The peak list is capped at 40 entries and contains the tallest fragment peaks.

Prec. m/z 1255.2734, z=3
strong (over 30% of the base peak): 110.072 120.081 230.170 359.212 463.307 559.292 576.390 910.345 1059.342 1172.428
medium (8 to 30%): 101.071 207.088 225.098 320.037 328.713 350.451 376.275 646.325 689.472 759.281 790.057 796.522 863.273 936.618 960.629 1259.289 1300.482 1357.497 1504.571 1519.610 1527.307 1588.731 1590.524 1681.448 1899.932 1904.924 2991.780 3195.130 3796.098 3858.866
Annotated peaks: 101.071 imm Q, 110.072 imm H, 120.081 imm F, 207.088 HS-18 internal, 225.098 HS internal, 230.170 intact tag, 359.212 b1, 376.275 y1, 463.307 y2, 559.292 b3, 576.390 y3, 646.325 b4, 689.472 y4, 910.345 b6, 960.629 y7, 1059.342 b7, 1172.428 b8, 1300.482 b9, 1357.497 b10, 1504.571 b11
Possible sequences:
1) [TMT6plex]-EAESC[Methylthio]DC[Methylthio]LQGFQLTHSLGGGTGSGM[Oxidation]GTLLISK[TMT6plex] [0.90]
Mass error: +4.9 ppm
Intensity explained: 70%
Bonds covered: 14 of 31
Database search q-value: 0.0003

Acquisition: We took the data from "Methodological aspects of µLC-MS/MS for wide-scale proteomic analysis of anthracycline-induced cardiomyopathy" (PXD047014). The biological material was derived from Oryctolagus cuniculus. LV myocardium lysed in SDC/urea, TCEP/MMTS, acetone precipitation, Lys-C/trypsin digestion, TMT 10-plex labelling and pooling, high-pH reversed-phase fractionation, microflow (HALO C18, 1 mm) or nanoflow LC on Q Exactive Plus, positive mode MS2. The sample: strain: New Zealand White; material: left ventricular myocardium; tmt channels: daunorubicin-treated and saline control, 3 animals each. The protease used was trypsin. The peptide ions were fragmented by HCD.